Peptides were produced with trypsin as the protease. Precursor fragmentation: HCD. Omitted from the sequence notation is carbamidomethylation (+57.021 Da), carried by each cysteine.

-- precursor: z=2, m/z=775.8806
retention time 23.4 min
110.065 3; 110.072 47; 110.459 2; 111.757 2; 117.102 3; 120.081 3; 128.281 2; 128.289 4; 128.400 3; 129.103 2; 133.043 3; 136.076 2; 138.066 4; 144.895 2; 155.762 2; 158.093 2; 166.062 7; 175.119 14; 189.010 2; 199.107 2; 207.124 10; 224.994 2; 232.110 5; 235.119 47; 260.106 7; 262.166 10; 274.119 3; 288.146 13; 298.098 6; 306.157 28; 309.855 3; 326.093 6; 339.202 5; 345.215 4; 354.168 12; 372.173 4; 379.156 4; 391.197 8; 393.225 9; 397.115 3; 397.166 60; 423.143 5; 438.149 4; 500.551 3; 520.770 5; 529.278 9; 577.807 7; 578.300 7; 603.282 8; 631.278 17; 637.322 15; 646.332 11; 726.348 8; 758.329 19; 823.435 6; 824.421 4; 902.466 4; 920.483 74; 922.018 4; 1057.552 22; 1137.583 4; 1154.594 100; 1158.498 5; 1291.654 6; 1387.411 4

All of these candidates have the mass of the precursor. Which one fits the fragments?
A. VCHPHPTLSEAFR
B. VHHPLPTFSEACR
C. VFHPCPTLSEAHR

Answer A: VCHPHPTLSEAFR.

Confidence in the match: 0.99
Annotation:
- 110.072: imm H
- 120.081: imm F
- 133.043: imm C(cam)
- 158.093: y1-NH3
- 175.119: y1
- 199.107: internal PT
- 207.124: internal HP-CO
- 232.110: a2
- 235.119: internal HP
- 260.106: b2
- 298.098: internal CH
- 379.156: b3-H2O
- 393.225: y3
- 397.166: b3
- 529.278: y9 2+
- 577.807: y10 2+
- 603.282: a5
- 631.278: b5
- 637.322: y11-H2O 2+
- 646.332: y11 2+
- 726.348: y12 2+
- 823.435: y7
- 902.466: y8-H2O
- 920.483: y8
- 1057.552: y9
- 1137.583: y10-NH3
- 1154.594: y10
- 1291.654: y11